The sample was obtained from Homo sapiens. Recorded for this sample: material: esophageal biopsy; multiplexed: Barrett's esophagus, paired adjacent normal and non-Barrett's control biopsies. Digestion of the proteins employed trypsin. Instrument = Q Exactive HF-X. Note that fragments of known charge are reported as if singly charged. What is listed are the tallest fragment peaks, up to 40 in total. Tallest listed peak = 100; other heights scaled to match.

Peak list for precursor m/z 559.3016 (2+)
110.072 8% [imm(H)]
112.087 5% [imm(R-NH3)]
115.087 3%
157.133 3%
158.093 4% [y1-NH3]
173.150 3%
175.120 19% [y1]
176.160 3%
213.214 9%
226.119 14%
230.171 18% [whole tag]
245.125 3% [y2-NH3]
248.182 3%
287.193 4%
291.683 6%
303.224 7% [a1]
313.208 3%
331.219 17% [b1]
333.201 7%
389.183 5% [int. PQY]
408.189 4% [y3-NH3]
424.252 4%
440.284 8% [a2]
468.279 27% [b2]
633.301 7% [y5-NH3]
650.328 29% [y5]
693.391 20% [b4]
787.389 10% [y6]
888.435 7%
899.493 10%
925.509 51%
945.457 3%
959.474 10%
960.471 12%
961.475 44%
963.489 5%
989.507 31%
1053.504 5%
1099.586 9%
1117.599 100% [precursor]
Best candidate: (+229.16)-THPQYSR
Match probability: 0.95
PTMs: a TMT 6/10/11-plex tag on the N-terminus; Monoisotopic mass: 1116.5879 Da; Explained intensity: 54%; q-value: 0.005; Protein match: Hexokinase-1 (HK1, P19367); Location: 419-425; Protein's organism: Homo sapiens; Stretches of unproven order: P3-Q4, Y5-S6